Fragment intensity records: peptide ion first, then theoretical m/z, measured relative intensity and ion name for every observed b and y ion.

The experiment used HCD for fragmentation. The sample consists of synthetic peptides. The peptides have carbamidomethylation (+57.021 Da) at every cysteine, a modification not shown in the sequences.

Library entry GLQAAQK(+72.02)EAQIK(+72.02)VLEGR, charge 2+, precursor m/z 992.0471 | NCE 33
171.1128	32	b2
175.1190	32	y1
232.1404	73	y2
299.1714	55	b3
361.1830	33	y3
370.2085	26	b4
441.2456	25	b5
474.2671	61	y4
569.3042	9	b6
573.3355	45	y5
769.4203	8	b7
773.4516	35	y6
807.4465	9	y13²⁺
886.5356	36	y7
898.4629	9	b8
1014.5942	25	y8
1085.6313	67	y9
1214.6740	100	y10
1414.7900	63	y11
1542.8486	39	y12
1613.8857	42	y13
1684.9229	27	y14

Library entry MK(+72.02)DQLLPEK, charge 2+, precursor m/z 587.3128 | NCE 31
147.1128	35	y1
276.1554	6	y2
300.1918	2	y5²⁺
332.1638	30	b2
373.2082	100	y3
447.1908	18	b3
486.2922	19	y4
575.2494	6	b4
599.3763	3	y5
688.3334	8	b5
727.4349	6	y6
801.4175	3	b6
842.4618	29	y7
1042.5779	10	y8

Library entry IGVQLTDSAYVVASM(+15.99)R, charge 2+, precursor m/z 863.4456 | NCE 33
171.1128	33	b2
175.1190	52	y1
270.1812	34	b3
322.1544	11	y2
398.2398	65	b4
409.1864	15	y3
480.2235	36	y4
511.3239	9	b5
579.2919	39	y5
678.3604	24	y6
841.4236	31	y7
912.4608	20	y8
999.4928	38	y9
1114.5198	43	y10
1215.5674	100	y11
1328.6515	37	y12
1456.7101	10	y13

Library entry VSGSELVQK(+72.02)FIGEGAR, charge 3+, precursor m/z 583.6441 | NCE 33
175.1190	19	y1
187.1077	7	b2
244.1292	1	b3
246.1561	1	y2
303.1775	22	y3
331.1612	1	b4
432.2201	7	y4
460.2038	5	b5
475.2587	1	y8²⁺
489.2416	100	y5
500.7691	5	b9²⁺
539.2880	2	y9²⁺
573.2878	18	b6
602.3256	60	y6
672.3563	7	b7
749.3940	60	y7
800.4149	9	b8
949.5101	29	y8
1000.5309	7	b9
1077.5687	17	y9
1147.5994	2	b10
1176.6372	6	y10
1289.7212	1	y11

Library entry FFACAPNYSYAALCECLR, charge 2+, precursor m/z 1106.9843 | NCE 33
175.1190	10	y1
295.1441	26	b2
366.1812	19	b3
448.2337	9	y3
526.2119	4	b4
577.2762	5	y4
737.3069	18	y5
850.3910	9	y6
921.4281	27	y7
992.4652	29	y8
1155.5286	22	y9
1242.5605	41	y10
1405.6239	13	y11
1519.6669	9	y12
1616.7196	100	y13
1687.7567	15	y14

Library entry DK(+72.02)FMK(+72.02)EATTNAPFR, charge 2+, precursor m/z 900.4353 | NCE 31
175.1190	16	y1
316.1503	100	b2
322.1874	3	y2
419.2401	49	y3
463.2187	73	b3
490.2773	18	y4
594.2592	7	b4
604.3202	10	y5
669.3295	2	y11²⁺
691.3188	1	b11²⁺
705.3679	20	y6
742.8638	1	y12²⁺
794.3753	7	b5
806.4155	28	y7
813.3795	1	b13²⁺
877.4526	46	y8
923.4179	2	b6
994.4550	1	b7
1006.4952	66	y9
1095.5027	1	b8
1196.5504	1	b9
1206.6113	37	y10
1337.6519	31	y11
1381.6304	1	b11
1484.7202	22	y12
1625.7516	1	b13

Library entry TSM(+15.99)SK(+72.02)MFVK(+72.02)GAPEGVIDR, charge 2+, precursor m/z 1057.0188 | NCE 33
175.1190	36	y1
290.1459	5	y2
336.1224	7	b3
403.2299	6	y3
423.1544	5	b4
559.3198	21	y5
623.2705	20	b5
785.4152	92	y7
856.4523	18	y8
913.4738	100	y9
1113.5898	85	y10
1212.6583	52	y11
1359.7267	60	y12
1490.7672	42	y13
1690.8833	6	y14

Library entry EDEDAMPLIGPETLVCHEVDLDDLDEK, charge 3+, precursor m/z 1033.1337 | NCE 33
147.1128	42	y1
245.0768	100	b2
276.1554	58	y2
374.1194	14	b3
391.1823	60	y3
489.1464	29	b4
504.2664	41	y4
560.1835	59	b5
619.2933	52	y5
691.2239	23	b6
734.3203	37	y6
847.4044	60	y7
962.4313	36	y8
1013.9673	36	y17²⁺
1014.4448	49	b9
1042.4780	99	y18²⁺
1061.4998	29	y9
1099.0201	35	y19²⁺
1190.5424	21	y10
1204.0885	88	y21²⁺
1269.6088	15	y22²⁺
1327.6012	34	y11
1487.6318	62	y12
1586.7003	36	y13

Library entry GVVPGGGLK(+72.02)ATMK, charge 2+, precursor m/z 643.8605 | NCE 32
147.1128	12	y1
157.0972	25	b2
256.1656	37	b3
278.1533	4	y2
353.2183	1	b4
379.2010	7	y3
410.2398	1	b5
439.2442	1	y8²⁺
450.2381	5	y4
467.2613	1	b6
516.2813	100	y10²⁺
565.8156	4	y11²⁺
615.3497	1	y12²⁺
650.3542	7	y5
763.4382	3	y6
820.4597	5	y7
877.4811	8	y8
908.5200	1	b10
934.5026	18	y9
1031.5554	40	y10

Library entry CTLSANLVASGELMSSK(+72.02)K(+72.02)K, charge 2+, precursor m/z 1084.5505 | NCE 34
147.1128	41	y1
347.2289	53	y2
547.3450	24	y3
634.3770	58	y4
721.4091	100	y5
852.4495	41	y6
1151.5977	63	y9
1238.6296	79	y10
1309.6667	100	y11
1408.7352	76	y12
1793.9314	25	y16

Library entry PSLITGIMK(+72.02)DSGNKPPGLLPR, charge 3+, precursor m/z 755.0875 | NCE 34
175.1190	14	y1
185.0921	27	b2
272.1717	10	y2
298.1761	40	b3
375.2371	10	y7²⁺
385.2558	7	y3
411.2602	8	b4
555.3613	3	y5
568.3328	4	y11²⁺
652.4141	19	y6
682.4134	4	b7
725.9042	4	y13²⁺
749.4669	100	y7
791.4245	13	y14²⁺
847.9666	3	y15²⁺
876.4773	18	y16²⁺
877.5618	7	y8
927.0011	34	y17²⁺
983.5432	14	y18²⁺
991.6047	5	y9
1040.0852	5	y19²⁺
1048.6262	6	y10
1083.6012	5	y20²⁺
1135.6582	16	y11
1250.6852	19	y12
1450.8013	12	y13
1581.8418	8	y14
1751.9473	3	y16

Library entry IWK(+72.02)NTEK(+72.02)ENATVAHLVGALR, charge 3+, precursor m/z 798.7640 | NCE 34
175.1190	90	y1
288.2030	14	y2
300.1707	47	b2
359.2401	5	y3
383.2401	15	y7²⁺
416.2616	66	y4
418.7587	8	y8²⁺
500.2867	35	b3
515.3300	56	y5
518.8167	9	y10²⁺
554.3353	6	y11²⁺
611.3568	14	y12²⁺
628.4141	57	y6
675.8781	11	y13²⁺
765.4730	71	y7
775.9361	31	y14²⁺
836.5101	100	y8
890.9813	25	y16²⁺
935.5785	50	y9
940.4811	13	b15²⁺
948.0027	32	y17²⁺
1036.6262	64	y10
1048.0608	29	y18²⁺
1107.6633	38	y11
1221.7062	48	y12
1350.7488	51	y13
1550.8649	23	y14
1679.9075	8	y15

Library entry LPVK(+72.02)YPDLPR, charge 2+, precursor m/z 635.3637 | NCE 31
175.1190	30	y1
211.1441	54	b2
272.1717	17	y2
299.1714	3	y5²⁺
310.2125	19	b3
337.1996	3	b5²⁺
385.2558	70	y3
480.7611	6	y7²⁺
500.2827	5	y4
510.3286	25	b4
530.2953	4	y8²⁺
548.3079	1	b9²⁺
578.8217	85	y9²⁺
597.3355	100	y5
673.3920	11	b5
760.3988	87	y6
770.4447	1	b6
885.4716	6	b7
960.5149	79	y7
998.5557	2	b8
1059.5834	41	y8
1156.6361	13	y9

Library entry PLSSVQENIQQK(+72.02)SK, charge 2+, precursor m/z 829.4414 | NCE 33
147.1128	21	y1
211.1441	100	b2
234.1448	33	y2
298.1761	65	b3
385.2082	41	b4
434.2609	55	y3
484.2766	11	b5
562.3195	46	y4
612.3351	13	b6
690.3781	54	y5
741.3777	81	b7
803.4622	27	y6
855.4207	11	b8
917.5051	53	y7
968.5048	9	b9
1046.5476	57	y8
1174.6062	79	y9
1224.6219	5	b11
1273.6747	27	y10
1360.7067	26	y11
1447.7388	73	y12
1560.8228	12	y13